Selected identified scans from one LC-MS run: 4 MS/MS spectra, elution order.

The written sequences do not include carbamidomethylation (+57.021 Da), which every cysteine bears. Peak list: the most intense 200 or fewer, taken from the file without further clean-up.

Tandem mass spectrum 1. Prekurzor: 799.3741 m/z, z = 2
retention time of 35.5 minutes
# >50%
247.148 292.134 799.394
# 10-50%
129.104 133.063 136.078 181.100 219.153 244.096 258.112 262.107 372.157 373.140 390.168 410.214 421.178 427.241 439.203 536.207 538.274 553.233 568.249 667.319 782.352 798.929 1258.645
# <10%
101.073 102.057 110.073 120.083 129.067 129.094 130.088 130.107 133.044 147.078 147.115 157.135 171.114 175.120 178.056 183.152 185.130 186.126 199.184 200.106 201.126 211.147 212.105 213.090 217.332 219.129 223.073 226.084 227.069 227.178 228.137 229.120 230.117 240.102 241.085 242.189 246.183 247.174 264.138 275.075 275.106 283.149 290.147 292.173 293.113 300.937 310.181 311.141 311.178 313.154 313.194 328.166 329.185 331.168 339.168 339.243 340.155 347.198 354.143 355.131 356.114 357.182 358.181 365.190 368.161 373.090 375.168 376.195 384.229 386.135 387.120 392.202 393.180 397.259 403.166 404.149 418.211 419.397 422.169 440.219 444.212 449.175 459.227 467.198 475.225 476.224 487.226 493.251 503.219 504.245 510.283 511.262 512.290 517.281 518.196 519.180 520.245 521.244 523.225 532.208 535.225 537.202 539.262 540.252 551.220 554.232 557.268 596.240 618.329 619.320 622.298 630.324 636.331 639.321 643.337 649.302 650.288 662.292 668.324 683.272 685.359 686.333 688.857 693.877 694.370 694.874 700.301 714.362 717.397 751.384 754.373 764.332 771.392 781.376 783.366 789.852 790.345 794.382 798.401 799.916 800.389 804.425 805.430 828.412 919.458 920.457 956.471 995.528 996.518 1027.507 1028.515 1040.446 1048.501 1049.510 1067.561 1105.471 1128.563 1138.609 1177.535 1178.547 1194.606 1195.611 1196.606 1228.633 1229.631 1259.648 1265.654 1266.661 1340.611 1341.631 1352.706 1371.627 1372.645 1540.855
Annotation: 175.120: y(1)+, 290.147: y(2)+, 418.211: y(3)+, 517.281: y(4)+, 618.329: y(5)+, 717.397: y(6)+, 804.425: y(7)+, 919.458: y(8)+, 1048.501: y(9)+, 1177.535: y(10)+, 1340.611: y(11)+, 258.112: b(2)+, 421.178: b(3)+, 662.292: y(11)-NH3++, 240.102: b(2)-H2O+, 241.085: b(2)-NH3+, 403.166: b(3)-H2O+, 404.149: b(3)-NH3+, 532.208: b(4)-H2O+, 102.057: a(1)+, 230.117: a(2)+, 393.180: a(3)+, 790.345: parent-H2O++, 101.073: immonium Q, 136.078: immonium Y, 805.430: y(7)+ isotope, 920.457: y(8)+ isotope, 1049.510: y(9)+ isotope, 1178.547: y(10)+ isotope
Call: EQYEEDSVTVQDR
Confidence in the match: 0.90
Modified residues: none; Calculated mass: 1596.6904 Da; Precursor mass error: +27.1 ppm; Matched intensity: 17%; Cleavages seen: 11 of 12; Observed mass: 1596.734 Da

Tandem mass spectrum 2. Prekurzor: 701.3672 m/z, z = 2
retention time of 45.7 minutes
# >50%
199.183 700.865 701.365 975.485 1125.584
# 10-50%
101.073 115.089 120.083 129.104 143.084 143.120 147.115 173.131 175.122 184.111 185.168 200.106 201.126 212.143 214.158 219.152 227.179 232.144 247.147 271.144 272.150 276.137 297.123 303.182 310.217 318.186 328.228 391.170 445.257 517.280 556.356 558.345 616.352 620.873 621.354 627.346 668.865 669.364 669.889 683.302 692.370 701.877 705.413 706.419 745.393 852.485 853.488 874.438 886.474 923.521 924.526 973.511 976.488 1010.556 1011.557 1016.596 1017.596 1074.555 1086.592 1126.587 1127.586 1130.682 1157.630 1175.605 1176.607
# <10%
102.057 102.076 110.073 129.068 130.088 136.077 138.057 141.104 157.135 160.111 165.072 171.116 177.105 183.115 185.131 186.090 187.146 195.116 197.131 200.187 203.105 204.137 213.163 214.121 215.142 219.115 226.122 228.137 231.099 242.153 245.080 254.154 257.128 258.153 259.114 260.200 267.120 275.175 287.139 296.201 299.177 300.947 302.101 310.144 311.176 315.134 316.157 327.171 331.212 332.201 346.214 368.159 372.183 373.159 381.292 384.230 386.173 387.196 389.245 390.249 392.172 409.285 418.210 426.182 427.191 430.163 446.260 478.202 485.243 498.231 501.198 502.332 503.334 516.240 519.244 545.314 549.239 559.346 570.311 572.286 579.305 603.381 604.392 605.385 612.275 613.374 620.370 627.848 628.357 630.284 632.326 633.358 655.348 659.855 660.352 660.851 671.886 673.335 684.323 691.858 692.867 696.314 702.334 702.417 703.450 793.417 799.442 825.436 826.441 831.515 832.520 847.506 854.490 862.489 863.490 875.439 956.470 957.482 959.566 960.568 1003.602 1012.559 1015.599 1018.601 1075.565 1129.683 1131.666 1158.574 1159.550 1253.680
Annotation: 175.122: y(1)+, 232.144: y(2)+, 331.212: y(3)+, 445.257: y(4)+, 558.345: y(5)+, 705.413: y(6)+, 852.485: y(7)+, 923.521: y(8)+, 1010.556: y(9)+, 1125.584: y(10)+, 1253.680: y(11)+, 627.346: y(11)++, 391.170: b(3)+, 478.202: b(4)+, 549.239: b(5)+, 696.314: b(6)+, 956.470: b(8)+, 212.143: b(2)-CH4SO+, 259.114: b(2)-NH3+, 327.171: b(3)-CH4SO+, 373.159: b(3)-H2O+, 485.243: b(5)-CH4SO+, 668.865: parent-CH4SO++, 691.858: parent-H2O++, 700.865: parent++, 271.144: int(NVG), 384.230: int(INVG), 120.083: immonium F, 272.150: int(NVG) isotope, 392.172: b(3)+ isotope, 446.260: y(4)+ isotope, 559.346: y(5)+ isotope, 627.848: y(11)++ isotope, 669.364: parent-CH4SO++ isotope, 701.365: parent++ isotope, 706.419: y(6)+ isotope, 853.488: y(7)+ isotope, 854.490: y(7)+ 2nd isotope, 924.526: y(8)+ isotope, 957.482: b(8)+ isotope, 1011.557: y(9)+ isotope, 1012.559: y(9)+ 2nd isotope, 1126.587: y(10)+ isotope, 1127.586: y(10)+ 2nd isotope
Call: M(ox)KDSAFFINVGR picked at isotope +1
Confidence in the match: 0.99
Modified residues: oxidation on M1; Calculated mass: 1399.6918 Da; Matched intensity: 34%; Cleavages seen: 11 of 11; Observed mass: 1400.720 Da (M+1 peak)

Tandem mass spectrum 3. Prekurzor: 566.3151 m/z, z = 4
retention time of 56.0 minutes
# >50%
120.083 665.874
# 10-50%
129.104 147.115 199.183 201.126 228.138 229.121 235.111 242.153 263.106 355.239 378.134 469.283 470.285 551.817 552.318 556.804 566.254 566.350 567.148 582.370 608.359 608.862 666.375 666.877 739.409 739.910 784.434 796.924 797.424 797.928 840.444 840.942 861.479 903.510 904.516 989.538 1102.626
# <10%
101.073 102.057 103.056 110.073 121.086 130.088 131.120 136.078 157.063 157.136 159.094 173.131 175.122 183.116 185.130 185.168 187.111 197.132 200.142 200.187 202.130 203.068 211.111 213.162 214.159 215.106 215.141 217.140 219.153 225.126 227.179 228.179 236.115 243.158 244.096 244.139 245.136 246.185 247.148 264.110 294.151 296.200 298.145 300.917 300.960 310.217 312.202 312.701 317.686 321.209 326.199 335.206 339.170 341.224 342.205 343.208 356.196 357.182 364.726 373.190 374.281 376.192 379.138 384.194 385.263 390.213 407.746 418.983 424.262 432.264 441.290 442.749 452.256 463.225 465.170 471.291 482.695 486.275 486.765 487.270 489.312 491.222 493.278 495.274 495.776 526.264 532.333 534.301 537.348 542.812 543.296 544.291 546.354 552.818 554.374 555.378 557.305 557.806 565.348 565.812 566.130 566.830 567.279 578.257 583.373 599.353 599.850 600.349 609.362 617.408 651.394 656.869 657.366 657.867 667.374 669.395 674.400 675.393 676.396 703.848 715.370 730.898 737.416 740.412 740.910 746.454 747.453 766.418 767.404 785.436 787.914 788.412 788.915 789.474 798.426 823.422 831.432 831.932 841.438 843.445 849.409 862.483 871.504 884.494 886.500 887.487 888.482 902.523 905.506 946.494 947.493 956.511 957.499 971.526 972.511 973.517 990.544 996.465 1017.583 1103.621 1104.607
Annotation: 147.115: y(1)+, 246.185: y(2)+, 374.281: y(3)+, 489.312: y(4)+, 617.408: y(5)+, 746.454: y(6)+, 861.479: y(7)+, 989.538: y(8)+, 495.274: y(8)++, 1102.626: y(9)+, 551.817: y(9)++, 608.359: y(10)++, 665.874: y(11)++, 739.409: y(12)++, 493.278: y(12)+++, 796.924: y(13)++, 840.444: y(14)++, 242.153: b(2)+, 355.239: b(3)+, 469.283: b(4)+, 582.370: b(5)+, 784.434: b(7)+, 129.104: y(1)-H2O+, 130.088: y(1)-NH3+, 364.726: y(6)-H2O++, 971.526: y(8)-H2O+, 972.511: y(8)-NH3+, 486.765: y(8)-NH3++, 542.812: y(9)-H2O++, 599.353: y(10)-H2O++, 656.869: y(11)-H2O++, 657.366: y(11)-NH3++, 730.898: y(12)-NH3++, 787.914: y(13)-H2O++, 788.412: y(13)-NH3++, 831.432: y(14)-H2O++, 225.126: b(2)-NH3+, 452.256: b(4)-NH3+, 651.394: b(6)-H2O+, 766.418: b(7)-H2O+, 767.404: b(7)-NH3+, 214.159: a(2)+, 441.290: a(4)+, 554.374: a(5)+, 173.131: int(LS-CO), 183.116: int(LS-H2O), 199.183: int(IL-CO), 200.142: int(LN-CO), 201.126: int(LS), 203.068: int(SD), 227.179: int(IL), 228.138: int(LN), 229.121: int(DI), 235.111: int(DF-CO), 244.096: int(QD), 263.106: int(DF), 341.224: int(LNL), 342.205: int(DIL), 356.196: int(QLN), 357.182: int(LQD), 376.192: int(FDI), 378.134: int(DFD), 463.225: int(LSDF), 465.170: int(SDFD), 491.222: int(DFDI), 101.073: immonium Q, 102.057: immonium E, 120.083: immonium F, 121.086: immonium F isotope, 200.187: int(IL-CO) isotope, 202.130: int(LS) isotope, 236.115: int(DF-CO) isotope, 243.158: b(2)+ isotope, 264.110: int(DF) isotope, 343.208: int(DIL) isotope, 379.138: int(DFD) isotope, 470.285: b(4)+ isotope, 471.291: b(4)+ 2nd isotope, 487.270: y(8)-NH3++ isotope, 495.776: y(8)++ isotope, 552.318: y(9)++ isotope, 552.818: y(9)++ 2nd isotope, 555.378: a(5)+ isotope, 583.373: b(5)+ isotope, 599.850: y(10)-H2O++ isotope, 600.349: y(10)-H2O++ 2nd isotope, 608.862: y(10)++ isotope, 609.362: y(10)++ 2nd isotope, 657.867: y(11)-NH3++ isotope, 666.375: y(11)++ isotope, 666.877: y(11)++ 2nd isotope, 667.374: y(11)++ 3rd isotope, 739.910: y(12)++ isotope, 740.412: y(12)++ 2nd isotope, 740.910: y(12)++ 3rd isotope, 747.453: y(6)+ isotope, 785.436: b(7)+ isotope, 788.915: y(13)-NH3++ isotope, 797.424: y(13)++ isotope, 797.928: y(13)++ 2nd isotope, 798.426: y(13)++ 3rd isotope, 831.932: y(14)-H2O++ isotope, 840.942: y(14)++ isotope, 841.438: y(14)++ 2nd isotope, 862.483: y(7)+ isotope, 973.517: y(8)-NH3+ isotope, 990.544: y(8)+ isotope, 1103.621: y(9)+ isotope
Call: IQLNLSDFDILQDEKDKVK picked at isotope +1
Confidence in the match: 0.99
Modified residues: none; Calculated mass: 2260.1951 Da; Matched intensity: 74%; Cleavages seen: 17 of 18; Observed mass: 2261.231 Da (M+1 peak)

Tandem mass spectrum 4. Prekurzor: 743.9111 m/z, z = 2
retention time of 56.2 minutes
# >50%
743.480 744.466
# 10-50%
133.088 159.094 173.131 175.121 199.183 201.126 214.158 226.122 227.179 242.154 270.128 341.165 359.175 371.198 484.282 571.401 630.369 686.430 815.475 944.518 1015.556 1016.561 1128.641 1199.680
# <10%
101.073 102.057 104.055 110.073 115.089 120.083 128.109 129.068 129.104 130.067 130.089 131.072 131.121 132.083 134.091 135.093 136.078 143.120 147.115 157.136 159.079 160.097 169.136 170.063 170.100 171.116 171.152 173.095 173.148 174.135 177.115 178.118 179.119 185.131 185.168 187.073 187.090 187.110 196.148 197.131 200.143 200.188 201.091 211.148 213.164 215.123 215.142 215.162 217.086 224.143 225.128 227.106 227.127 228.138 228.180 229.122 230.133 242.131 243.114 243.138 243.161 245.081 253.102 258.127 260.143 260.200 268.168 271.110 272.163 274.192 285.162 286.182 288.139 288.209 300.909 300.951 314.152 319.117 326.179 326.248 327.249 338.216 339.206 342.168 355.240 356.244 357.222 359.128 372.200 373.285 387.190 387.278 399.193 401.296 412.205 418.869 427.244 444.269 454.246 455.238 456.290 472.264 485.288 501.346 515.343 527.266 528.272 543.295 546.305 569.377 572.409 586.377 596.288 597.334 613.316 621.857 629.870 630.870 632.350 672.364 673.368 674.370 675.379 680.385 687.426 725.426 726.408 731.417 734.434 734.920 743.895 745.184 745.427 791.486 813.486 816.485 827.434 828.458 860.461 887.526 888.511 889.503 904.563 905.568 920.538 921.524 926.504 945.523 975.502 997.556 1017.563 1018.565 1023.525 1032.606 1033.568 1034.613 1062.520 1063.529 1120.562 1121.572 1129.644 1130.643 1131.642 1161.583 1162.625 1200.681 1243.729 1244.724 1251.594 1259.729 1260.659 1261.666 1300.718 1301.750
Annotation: 175.121: y(1)+, 288.209: y(2)+, 401.296: y(3)+, 571.401: y(5)+, 686.430: y(6)+, 815.475: y(7)+, 944.518: y(8)+, 1015.556: y(9)+, 1128.641: y(10)+, 1199.680: y(11)+, 1300.718: y(12)+, 288.139: b(2)+, 359.175: b(3)+, 472.264: b(4)+, 543.295: b(5)+, 926.504: y(8)-H2O+, 270.128: b(2)-H2O+, 341.165: b(3)-H2O+, 454.246: b(4)-H2O+, 260.143: a(2)+, 444.269: a(4)+, 268.168: int(TAL-H2O), 286.182: int(TAL), 102.057: immonium E, 159.094: immonium W, 160.097: immonium W isotope, 342.168: b(3)-H2O+ isotope, 572.409: y(5)+ isotope, 816.485: y(7)+ isotope, 945.523: y(8)+ isotope, 1016.561: y(9)+ isotope, 1017.563: y(9)+ 2nd isotope, 1018.565: y(9)+ 3rd isotope, 1129.644: y(10)+ isotope, 1130.643: y(10)+ 2nd isotope, 1131.642: y(10)+ 3rd isotope, 1200.681: y(11)+ isotope
Call: WTALAEEN(deam)GLLLR
Confidence in the match: 0.99
Modified residues: deamidation on N8; Calculated mass: 1485.7827 Da; Precursor mass error: +16.7 ppm; Matched intensity: 27%; Cleavages seen: 11 of 12; Observed mass: 1485.808 Da

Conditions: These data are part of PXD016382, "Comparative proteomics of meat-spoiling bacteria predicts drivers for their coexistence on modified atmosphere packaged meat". The sample: material: bacterial cells; medium: meat simulation medium; time: exponential growth phase. The protein sample was treated with trypsin for digestion. Mass spectrometer Q Exactive HF-X, fragmentation HCD.